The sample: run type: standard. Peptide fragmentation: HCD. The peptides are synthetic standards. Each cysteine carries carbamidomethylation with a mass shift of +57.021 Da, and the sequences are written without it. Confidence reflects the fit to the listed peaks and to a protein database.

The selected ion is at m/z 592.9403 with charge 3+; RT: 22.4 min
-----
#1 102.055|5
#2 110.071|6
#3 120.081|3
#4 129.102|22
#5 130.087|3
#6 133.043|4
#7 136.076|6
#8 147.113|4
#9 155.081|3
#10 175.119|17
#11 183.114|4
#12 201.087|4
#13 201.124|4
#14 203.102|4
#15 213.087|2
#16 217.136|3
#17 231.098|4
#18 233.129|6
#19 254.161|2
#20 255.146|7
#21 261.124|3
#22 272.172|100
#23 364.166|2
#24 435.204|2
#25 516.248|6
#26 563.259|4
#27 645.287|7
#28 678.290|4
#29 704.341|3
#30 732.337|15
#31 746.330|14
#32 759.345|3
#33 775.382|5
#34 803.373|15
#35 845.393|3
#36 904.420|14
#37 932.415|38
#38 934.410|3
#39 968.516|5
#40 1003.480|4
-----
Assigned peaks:
  175.119 y1
  272.172 y2
  516.248 y4
  645.287 y5
  746.330 y6
  845.393 y7
  201.124 b3^2
  732.337 b6
  803.373 b7
  932.415 b8
  254.161 y2-18
  255.146 y2-17
  217.136 a2
  704.341 a6
  775.382 a7
  904.420 a8
  201.087 int(EA)
  203.102 int(TE-28)
  213.087 int(DP)
  231.098 int(TE)
  102.055 imm. E
Proposed sequence: MLRDSEAEVTEEDPR, probability 0.99
Mods: none
Calculated mass: 1775.7996 Da
Mass error: -0.3 ppm
Bond coverage: 9 of 14
Order taken from the database: M1-R3, D4-E6, E12-D13